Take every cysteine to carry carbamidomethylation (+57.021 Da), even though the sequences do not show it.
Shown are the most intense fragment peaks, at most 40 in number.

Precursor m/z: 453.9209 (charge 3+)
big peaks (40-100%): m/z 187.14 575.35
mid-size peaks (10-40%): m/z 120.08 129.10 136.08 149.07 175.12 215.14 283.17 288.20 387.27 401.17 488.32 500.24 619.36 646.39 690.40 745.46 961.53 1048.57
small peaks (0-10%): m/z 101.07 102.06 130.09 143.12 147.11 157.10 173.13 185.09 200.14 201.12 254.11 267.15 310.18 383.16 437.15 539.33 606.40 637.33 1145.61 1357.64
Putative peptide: TLPSSEVASTVLR
Confidence in the match: 99%
Precursor error: +0.2 ppm
Explained intensity: 64%
Backbone bonds with an ion: 10 of 12
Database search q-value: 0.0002
Protein match: Flagellar attachment zone protein 1 conserved domain-containing protein (1F7.250, Q586D0)
Protein positions: 1476-1488
Species: Trypanosoma brucei
Observed mass: 1358.741 Da
Residues whose order the peaks leave open: T1-L2, S5-E6
Peak annotations:
mz,ion
102.06,immonium E
157.10,internal PS-CO
173.13,internal TV-CO
175.12,y1
185.09,internal PS
187.14,a2
201.12,internal TV
215.14,b2
288.20,y2
387.27,y3
401.17,internal PSSE
488.32,y4
500.24,internal PSSEV
575.35,y5
646.39,y6
745.46,y7
961.53,y9
1048.57,y10
1145.61,y11

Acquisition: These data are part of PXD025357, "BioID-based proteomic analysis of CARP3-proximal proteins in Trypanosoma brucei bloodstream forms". In terms of species, the sample is from Trypanosoma brucei. Experimental condition: material: cells; time: bloodstream form. The peptides come from proteins digested with trypsin. Acquired on Q Exactive. Fragment peaks have been charge-reduced to 1+ wherever their charge could be determined.